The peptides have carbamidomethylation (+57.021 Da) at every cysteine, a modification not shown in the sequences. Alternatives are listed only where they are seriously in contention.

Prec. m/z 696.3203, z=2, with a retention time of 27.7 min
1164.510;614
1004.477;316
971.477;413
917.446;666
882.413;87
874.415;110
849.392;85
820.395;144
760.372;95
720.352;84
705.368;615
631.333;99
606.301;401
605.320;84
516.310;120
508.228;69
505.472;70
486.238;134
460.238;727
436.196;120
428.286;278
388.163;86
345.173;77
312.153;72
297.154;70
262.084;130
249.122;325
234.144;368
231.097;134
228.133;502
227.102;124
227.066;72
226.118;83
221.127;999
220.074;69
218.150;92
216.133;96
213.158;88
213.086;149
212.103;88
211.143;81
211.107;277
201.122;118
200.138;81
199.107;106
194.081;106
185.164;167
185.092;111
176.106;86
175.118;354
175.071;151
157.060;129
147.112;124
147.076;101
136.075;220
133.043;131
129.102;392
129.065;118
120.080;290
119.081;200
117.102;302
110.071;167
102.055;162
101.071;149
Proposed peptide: VQCSPDVGLTCR
Confidence: 0.99
Lower-ranked matches: none
Formula: C55H94N18O20S2
Calculated monoisotopic mass: 1390.6333 Da
Precursor error: -5.2 ppm
Cleavages seen: 8 of 11
Species: Homo sapiens
Precursor neutral mass: 1390.626 Da
Order not fixed by the main ion series: V1-Q2, G8-L9, T10-C11
Peak identities:
101.071,imm. Q
133.043,imm. C(cam)
175.118,y(1)
200.138,a(2)
211.107,b(2)-NH3
228.133,b(2)
312.153,int. PDV
388.163,b(3)
436.196,y(3)
606.301,y(5)
705.368,y(6)
820.395,y(7)
917.446,y(8)
1004.477,y(9)
1164.510,y(10)

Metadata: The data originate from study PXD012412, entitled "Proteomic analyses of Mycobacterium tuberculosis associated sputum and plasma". The study covers Mycobacterium tuberculosis and Homo sapiens. The sample: extract: FASP tryptic digest. Digestion enzyme: trypsin. Spectra were acquired by HCD fragmentation; the instrument was Q Exactive.